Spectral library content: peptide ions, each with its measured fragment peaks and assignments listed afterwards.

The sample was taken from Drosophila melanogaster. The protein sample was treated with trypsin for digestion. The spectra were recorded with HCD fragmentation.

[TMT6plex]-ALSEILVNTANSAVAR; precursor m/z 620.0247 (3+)
630.366 Th / 100 b4
743.451 Th / 40 b5
602.371 Th / 23 a4
501.323 Th / 21 b3
175.119 Th / 20 y1
230.170 Th / 17 cleaved tag
414.291 Th / 16 b2
301.207 Th / 14 b1
903.465 Th / 13 y9
856.535 Th / 12 b6
715.455 Th / 11 a5
688.374 Th / 9 y7
617.337 Th / 9 y6
273.119 Th / 9 internal ANS
612.356 Th / 8 b4-H2O
483.313 Th / 8 b3-H2O
789.422 Th / 7 y8
229.130 Th / 7 y2-NH3
503.294 Th / 6 y5
158.093 Th / 6 y1-NH3
345.224 Th / 6 y3
216.098 Th / 6 internal NT
246.156 Th / 5 y2
255.109 Th / 5 internal ANS-H2O
416.262 Th / 5 y4
202.082 Th / 5 internal NS
886.436 Th / 5 y9-NH3
329.239 Th / 5
198.087 Th / 5 internal NT-H2O
273.212 Th / 5 a1
120.081 Th / 4
1002.532 Th / 4 y10
326.146 Th / 4
386.297 Th / 4 a2
629.363 Th / 4
473.328 Th / 4 a3
183.149 Th / 4
738.402 Th / 4
442.278 Th / 3
199.072 Th / 3
116.071 Th / 3
241.130 Th / 3
188.103 Th / 3 internal NT-CO
985.506 Th / 3 y10-NH3
171.077 Th / 3
476.308 Th / 3
600.310 Th / 3 y6-NH3
356.156 Th / 3
269.124 Th / 3
102.055 Th / 3 Imm-E
145.097 Th / 3
885.455 Th / 3 y9-H2O
328.198 Th / 3 y3-NH3
112.087 Th / 3 Imm-R-NH3
584.361 Th / 3
245.125 Th / 2
214.119 Th / 2 internal VN
297.156 Th / 2
171.113 Th / 2 internal AV
301.971 Th / 2
138.593 Th / 2
213.160 Th / 2 internal LV
155.082 Th / 2
159.077 Th / 2 internal SA
Certainty: secure

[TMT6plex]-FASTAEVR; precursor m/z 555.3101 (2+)
230.170 Th / 100 cleaved tag
175.119 Th / 74 y1
274.187 Th / 64 y2
376.276 Th / 31
636.356 Th / 29 b4
158.092 Th / 23 y1-NH3
212.035 Th / 20
120.081 Th / 19 Imm-F
535.308 Th / 18 b3
265.104 Th / 18
212.030 Th / 17
377.239 Th / 16 b1
349.244 Th / 14 a1
618.346 Th / 14 b4-H2O
257.161 Th / 14 y2-NH3
504.334 Th / 14
952.488 Th / 14
188.160 Th / 14
707.393 Th / 13 b5
448.275 Th / 13 b2
242.113 Th / 12
212.019 Th / 11
187.090 Th / 11
477.274 Th / 11
201.087 Th / 11
102.055 Th / 11 Imm-E
142.098 Th / 11
116.071 Th / 11
679.398 Th / 11 a5
836.436 Th / 10 b6
279.101 Th / 10
173.092 Th / 10
110.072 Th / 10
248.181 Th / 9
951.489 Th / 9
608.361 Th / 9 a4
302.135 Th / 8 internal TAE
197.128 Th / 8
136.076 Th / 8
359.212 Th / 8
169.134 Th / 8
186.153 Th / 8
572.324 Th / 7
733.382 Th / 7 y7
112.087 Th / 7 Imm-R-NH3
106.117 Th / 7
230.176 Th / 7
115.087 Th / 6
239.114 Th / 6
138.600 Th / 6
214.155 Th / 6
701.367 Th / 6
233.132 Th / 6
505.318 Th / 6
215.139 Th / 6
191.118 Th / 5
458.281 Th / 5
120.737 Th / 5
808.440 Th / 5 a6
487.308 Th / 5
673.372 Th / 5
489.359 Th / 5
880.454 Th / 5
143.118 Th / 5
Certainty: secure

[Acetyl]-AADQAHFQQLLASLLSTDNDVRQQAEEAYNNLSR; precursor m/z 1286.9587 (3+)
839.420 Th / 100 y14²⁺
110.072 Th / 89 Imm-H
636.275 Th / 58 b6
953.955 Th / 53 y16²⁺
1612.808 Th / 45 y28²⁺ 13C
499.215 Th / 38 b5
428.178 Th / 37 b4
1354.668 Th / 35 y24²⁺ 13C
175.119 Th / 35 y1
300.119 Th / 32 b3
783.343 Th / 25 b7
315.130 Th / 25 internal ADQ
1039.462 Th / 24 b9
1298.131 Th / 24 y23²⁺ 13C
837.422 Th / 23 y7
608.279 Th / 23 a6
911.402 Th / 22 b8
1530.270 Th / 20 y27-NH3²⁺
227.858 Th / 20
1106.007 Th / 19 y19²⁺ 13C
185.093 Th / 19 b2
244.093 Th / 18 internal DQ
1681.341 Th / 18
1411.214 Th / 18
1354.166 Th / 18 y24²⁺
285.135 Th / 17 internal HF
1521.742 Th / 15
1422.659 Th / 15 y12
1152.543 Th / 14 b10
1612.306 Th / 14 y28²⁺
1297.626 Th / 13 y23²⁺
1466.234 Th / 13 y26-NH3²⁺
1262.107 Th / 13 y22²⁺
209.104 Th / 12 internal AH
120.081 Th / 12 Imm-F
317.146 Th / 12
187.072 Th / 12 internal AD
3355.468 Th / 12
257.140 Th / 12 internal HF-CO
1538.771 Th / 11 y27²⁺
413.194 Th / 11 internal HFQ
158.093 Th / 11 y1-NH3
1166.547 Th / 11 y10
1095.509 Th / 10 y9
966.466 Th / 10 y8
1162.046 Th / 10 y20²⁺
404.194 Th / 10 internal FQQ
1603.790 Th / 10 y28-NH3²⁺
755.350 Th / 10 a7
800.370 Th / 9
1474.745 Th / 9 y26²⁺
1345.665 Th / 9 y24-NH3²⁺
230.171 Th / 9
1677.828 Th / 9 y14
181.109 Th / 9 internal AH-CO
541.253 Th / 9 internal HFQQ
136.076 Th / 9 Imm-Y
1105.509 Th / 8 y19²⁺
830.910 Th / 8 y14-NH3²⁺
254.151 Th / 8
395.183 Th / 7
1011.468 Th / 7 y17²⁺
262.152 Th / 7 y2
1402.194 Th / 7 y25-NH3²⁺
Certainty: secure

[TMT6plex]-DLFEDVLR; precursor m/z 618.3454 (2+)
175.119 Th / 100 y1
849.419 Th / 76 b5
345.196 Th / 64 b1
248.187 Th / 55
387.271 Th / 54 y3
120.081 Th / 54 Imm-F
458.281 Th / 46 b2
273.213 Th / 42
230.170 Th / 36 cleaved tag
605.350 Th / 31 b3
392.145 Th / 29 internal FED
271.176 Th / 28 y2-NH3
734.392 Th / 25 b4
138.607 Th / 22
891.494 Th / 22 y7
116.071 Th / 22
158.092 Th / 21 y1-NH3
106.122 Th / 18
502.299 Th / 17 y4
248.181 Th / 16
503.288 Th / 16
288.203 Th / 15 y2
160.753 Th / 15
188.160 Th / 15
1078.554 Th / 15
160.749 Th / 14
102.055 Th / 14 Imm-E
156.113 Th / 13
120.742 Th / 12
112.087 Th / 12 Imm-R-NH3
106.120 Th / 12
188.659 Th / 12
277.119 Th / 12 internal FE
430.287 Th / 12 a2
120.744 Th / 11
185.165 Th / 11
760.601 Th / 11
245.188 Th / 11
120.750 Th / 11
247.197 Th / 10
555.826 Th / 10
616.177 Th / 10
145.674 Th / 10
389.544 Th / 10
224.521 Th / 10
447.227 Th / 10
417.521 Th / 10
631.481 Th / 10
397.097 Th / 10
682.018 Th / 10
666.776 Th / 10
202.588 Th / 10
271.666 Th / 9
309.205 Th / 9
646.410 Th / 9
326.852 Th / 9
122.715 Th / 9
231.984 Th / 9
101.248 Th / 9
136.092 Th / 9
Certainty: secure

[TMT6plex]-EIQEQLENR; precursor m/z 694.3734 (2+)
248.181 Th / 100
230.170 Th / 76 cleaved tag
175.119 Th / 63 y1
136.076 Th / 38
359.214 Th / 35 b1
120.081 Th / 31
1230.615 Th / 27
1233.623 Th / 24
857.458 Th / 24 b5
729.401 Th / 22 b4
472.298 Th / 20 b2
289.162 Th / 19 y2
600.358 Th / 19 b3
249.053 Th / 17
147.113 Th / 16
376.276 Th / 16
110.071 Th / 16
158.093 Th / 15 y1-NH3
226.083 Th / 15
331.219 Th / 15 a1
1232.626 Th / 14
1229.619 Th / 14
244.093 Th / 14
272.136 Th / 13 y2-NH3
565.284 Th / 13
245.182 Th / 13
1029.536 Th / 13 y8
181.061 Th / 12
243.134 Th / 11
395.240 Th / 11
175.087 Th / 11
201.124 Th / 11
199.072 Th / 11
116.071 Th / 10
112.087 Th / 10 Imm-R-NH3
215.140 Th / 9
623.320 Th / 9
171.077 Th / 9
216.098 Th / 9
187.108 Th / 9
176.160 Th / 8
217.082 Th / 8
552.317 Th / 8
159.077 Th / 8
197.129 Th / 8
251.103 Th / 8
241.082 Th / 8
659.346 Th / 8 y5
213.087 Th / 8
916.452 Th / 8 y7
447.314 Th / 8
666.332 Th / 8
115.087 Th / 8
155.082 Th / 7
227.067 Th / 7
186.153 Th / 7
832.477 Th / 7
209.056 Th / 7
173.150 Th / 7
270.145 Th / 7
312.156 Th / 7
444.303 Th / 6 a2
701.404 Th / 6 a4
970.545 Th / 6 b6
Certainty: secure